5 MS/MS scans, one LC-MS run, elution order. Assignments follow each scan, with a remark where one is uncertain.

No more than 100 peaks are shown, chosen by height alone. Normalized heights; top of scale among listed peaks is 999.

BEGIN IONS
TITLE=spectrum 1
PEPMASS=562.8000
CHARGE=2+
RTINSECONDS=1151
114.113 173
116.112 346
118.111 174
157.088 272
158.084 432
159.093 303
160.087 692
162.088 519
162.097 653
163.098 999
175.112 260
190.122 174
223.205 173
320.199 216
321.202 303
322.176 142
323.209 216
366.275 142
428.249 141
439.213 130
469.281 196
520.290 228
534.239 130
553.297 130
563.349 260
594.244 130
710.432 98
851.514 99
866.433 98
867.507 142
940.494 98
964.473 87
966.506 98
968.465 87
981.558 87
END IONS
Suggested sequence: no confident match

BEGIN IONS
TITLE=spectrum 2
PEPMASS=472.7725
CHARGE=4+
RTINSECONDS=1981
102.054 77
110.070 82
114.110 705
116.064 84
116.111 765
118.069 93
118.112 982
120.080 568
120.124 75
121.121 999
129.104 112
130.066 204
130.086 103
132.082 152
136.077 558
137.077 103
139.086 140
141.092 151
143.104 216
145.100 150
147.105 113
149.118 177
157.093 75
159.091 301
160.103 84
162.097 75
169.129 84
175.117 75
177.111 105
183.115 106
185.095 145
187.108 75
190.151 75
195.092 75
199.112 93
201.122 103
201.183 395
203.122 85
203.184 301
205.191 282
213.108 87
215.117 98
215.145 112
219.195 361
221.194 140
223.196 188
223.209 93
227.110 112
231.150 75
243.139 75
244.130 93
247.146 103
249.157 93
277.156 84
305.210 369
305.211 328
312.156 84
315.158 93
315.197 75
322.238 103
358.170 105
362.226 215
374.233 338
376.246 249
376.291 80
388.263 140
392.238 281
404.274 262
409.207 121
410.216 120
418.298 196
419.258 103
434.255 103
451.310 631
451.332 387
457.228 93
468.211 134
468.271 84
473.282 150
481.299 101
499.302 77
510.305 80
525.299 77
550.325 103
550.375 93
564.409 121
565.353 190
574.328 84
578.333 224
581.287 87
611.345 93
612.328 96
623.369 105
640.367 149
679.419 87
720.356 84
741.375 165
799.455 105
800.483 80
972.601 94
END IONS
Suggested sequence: unknown

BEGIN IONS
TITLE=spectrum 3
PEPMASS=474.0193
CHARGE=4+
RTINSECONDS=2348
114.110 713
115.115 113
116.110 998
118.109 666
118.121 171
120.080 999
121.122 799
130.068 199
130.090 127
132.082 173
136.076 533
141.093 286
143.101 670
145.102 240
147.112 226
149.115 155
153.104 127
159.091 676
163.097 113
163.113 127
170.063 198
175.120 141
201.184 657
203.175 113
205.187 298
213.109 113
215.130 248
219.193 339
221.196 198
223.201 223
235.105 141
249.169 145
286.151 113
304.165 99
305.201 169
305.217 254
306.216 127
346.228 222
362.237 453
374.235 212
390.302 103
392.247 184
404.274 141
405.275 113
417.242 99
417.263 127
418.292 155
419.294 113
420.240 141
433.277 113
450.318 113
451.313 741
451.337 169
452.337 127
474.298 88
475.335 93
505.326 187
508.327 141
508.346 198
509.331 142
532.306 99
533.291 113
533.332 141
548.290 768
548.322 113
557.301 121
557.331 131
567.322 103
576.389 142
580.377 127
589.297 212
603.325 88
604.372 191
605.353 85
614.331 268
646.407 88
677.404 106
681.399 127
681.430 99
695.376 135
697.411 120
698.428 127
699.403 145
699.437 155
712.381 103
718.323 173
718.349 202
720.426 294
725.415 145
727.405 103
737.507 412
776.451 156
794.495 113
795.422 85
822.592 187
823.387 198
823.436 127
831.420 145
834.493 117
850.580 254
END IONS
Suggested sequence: unassigned

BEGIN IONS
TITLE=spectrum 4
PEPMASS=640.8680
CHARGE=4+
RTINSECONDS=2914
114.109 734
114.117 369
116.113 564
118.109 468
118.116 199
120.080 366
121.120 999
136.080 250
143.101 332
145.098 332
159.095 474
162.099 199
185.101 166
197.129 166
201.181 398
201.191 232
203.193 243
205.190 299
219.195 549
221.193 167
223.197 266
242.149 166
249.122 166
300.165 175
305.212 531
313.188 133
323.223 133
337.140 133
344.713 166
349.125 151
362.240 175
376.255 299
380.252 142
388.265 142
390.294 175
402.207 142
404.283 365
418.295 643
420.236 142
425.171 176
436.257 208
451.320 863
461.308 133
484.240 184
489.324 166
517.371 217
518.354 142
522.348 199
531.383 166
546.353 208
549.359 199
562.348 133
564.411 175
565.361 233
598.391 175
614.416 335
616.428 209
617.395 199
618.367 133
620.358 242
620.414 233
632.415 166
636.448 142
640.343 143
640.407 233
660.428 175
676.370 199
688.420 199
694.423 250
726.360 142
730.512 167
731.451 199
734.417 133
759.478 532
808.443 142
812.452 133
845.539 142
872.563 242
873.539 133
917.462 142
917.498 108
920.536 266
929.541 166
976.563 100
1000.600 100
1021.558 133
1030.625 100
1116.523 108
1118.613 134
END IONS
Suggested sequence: [+304.2054]-ALQAAIQQLAEAQPEATAK[+304.2054] (high)
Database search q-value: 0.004
Fragment matches: 114.109 [reporter ion]; 114.117 [reporter ion]; 116.113 [reporter ion]; 118.109 [reporter ion]; 118.116 [reporter ion]; 121.120 [reporter ion]; 305.212 [intact tag]; 376.255 [b1+]; 451.320 [y1+]; 522.348 [y2+]; 617.395 [b3+]; 688.420 [b4+]; 759.478 [b5+]; 872.563 [b6+]; 920.536 [y6+]; 1000.600 [b7+]

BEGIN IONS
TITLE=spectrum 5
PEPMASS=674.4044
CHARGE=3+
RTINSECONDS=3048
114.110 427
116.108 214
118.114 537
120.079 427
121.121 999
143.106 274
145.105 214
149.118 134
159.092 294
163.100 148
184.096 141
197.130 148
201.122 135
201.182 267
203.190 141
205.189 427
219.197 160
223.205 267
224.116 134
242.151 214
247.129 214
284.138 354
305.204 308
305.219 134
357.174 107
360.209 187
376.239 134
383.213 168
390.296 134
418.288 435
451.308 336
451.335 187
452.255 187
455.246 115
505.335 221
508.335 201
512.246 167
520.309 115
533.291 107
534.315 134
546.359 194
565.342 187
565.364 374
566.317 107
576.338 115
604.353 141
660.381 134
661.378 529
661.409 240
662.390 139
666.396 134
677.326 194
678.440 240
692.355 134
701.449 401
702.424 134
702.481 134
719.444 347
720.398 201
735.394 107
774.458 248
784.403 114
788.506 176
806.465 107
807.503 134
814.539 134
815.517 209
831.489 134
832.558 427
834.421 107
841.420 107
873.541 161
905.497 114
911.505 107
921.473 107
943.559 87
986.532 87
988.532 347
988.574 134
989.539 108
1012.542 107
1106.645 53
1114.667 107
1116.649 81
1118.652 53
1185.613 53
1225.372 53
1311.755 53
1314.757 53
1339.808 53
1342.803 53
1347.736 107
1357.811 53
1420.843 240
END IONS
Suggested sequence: [+304.2054]-SILTIPWVELGGK[+304.2054] (low)
Fragment matches: 114.110 [reporter ion]; 116.108 [reporter ion]; 118.114 [reporter ion]; 121.121 [reporter ion]; 159.092 [imm W]; 305.219 [intact tag]; 505.335 [b2+]; 508.335 [y2+]; 565.364 [y3+]; 661.409 [y4-NH3+]; 678.440 [y4+]; 701.449 [b4-H2O+]; 702.424 [y10++]; 807.503 [y5+]; 814.539 [b5-H2O+]; 815.517 [y12++]; 832.558 [b5+]

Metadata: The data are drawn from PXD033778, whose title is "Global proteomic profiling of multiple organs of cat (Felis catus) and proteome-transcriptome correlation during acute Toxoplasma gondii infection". Source organism: Felis catus. Enzyme: trypsin. The experiment used TripleTOF 5600 as its mass spectrometer.